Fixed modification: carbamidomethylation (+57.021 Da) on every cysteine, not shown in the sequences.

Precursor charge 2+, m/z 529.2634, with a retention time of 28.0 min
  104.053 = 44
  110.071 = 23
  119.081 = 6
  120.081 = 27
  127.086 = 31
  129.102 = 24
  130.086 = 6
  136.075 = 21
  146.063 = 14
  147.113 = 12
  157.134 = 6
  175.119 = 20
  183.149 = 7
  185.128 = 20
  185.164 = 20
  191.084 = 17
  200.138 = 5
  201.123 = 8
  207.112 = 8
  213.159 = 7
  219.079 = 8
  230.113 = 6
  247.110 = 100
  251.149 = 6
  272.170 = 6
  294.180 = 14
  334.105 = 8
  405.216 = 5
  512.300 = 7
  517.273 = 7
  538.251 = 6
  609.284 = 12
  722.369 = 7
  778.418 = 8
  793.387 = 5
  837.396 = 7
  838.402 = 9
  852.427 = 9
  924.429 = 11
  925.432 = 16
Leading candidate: VSFYIDEGK [weak]
Precursor neutral mass: 1056.512 Da
Fragment annotation:
120.081	imm(F)
129.102	y1-H2O
130.086	y1-NH3
136.075	imm(Y)
147.113	y1

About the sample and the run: The sample comes from Arabidopsis thaliana. Digestion of the proteins employed trypsin. Run on LTQ, fragmented with HCD.